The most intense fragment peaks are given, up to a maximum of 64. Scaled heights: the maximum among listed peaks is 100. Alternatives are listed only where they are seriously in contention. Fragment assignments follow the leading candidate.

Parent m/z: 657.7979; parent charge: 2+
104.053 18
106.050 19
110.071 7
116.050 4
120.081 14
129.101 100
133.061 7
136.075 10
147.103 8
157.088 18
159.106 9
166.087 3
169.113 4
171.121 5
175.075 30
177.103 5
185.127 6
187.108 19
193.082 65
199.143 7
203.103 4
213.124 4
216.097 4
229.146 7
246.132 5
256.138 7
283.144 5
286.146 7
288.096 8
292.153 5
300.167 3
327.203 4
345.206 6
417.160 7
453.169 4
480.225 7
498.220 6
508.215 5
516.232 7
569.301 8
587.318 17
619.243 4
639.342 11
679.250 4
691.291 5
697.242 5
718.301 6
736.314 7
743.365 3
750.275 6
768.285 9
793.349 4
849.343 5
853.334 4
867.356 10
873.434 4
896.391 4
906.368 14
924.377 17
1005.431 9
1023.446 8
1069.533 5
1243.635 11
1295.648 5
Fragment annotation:
* 106.05 = y1 +S
* 193.08 = y2 +S
* 292.15 = y3 +V
* 853.33 = b8
* 924.38 = b9 +A
* 1023.45 = b10 +V
* 906.37 = b9-H2O
* 1005.43 = b10-H2O
* 129.10 = a2
* 187.11 = int(VS)
* 199.14 = int(VV)
* 417.16 = int(TEDA)
* 104.05 = imm. M
* 136.08 = imm. Y
Peptide matches:
1. GVMGYTEDAVVSS - 0.99
Chemical formula: C55H87N13O22S
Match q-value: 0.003
Specificity: one end was not made by the enzyme

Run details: Protease used: trypsin.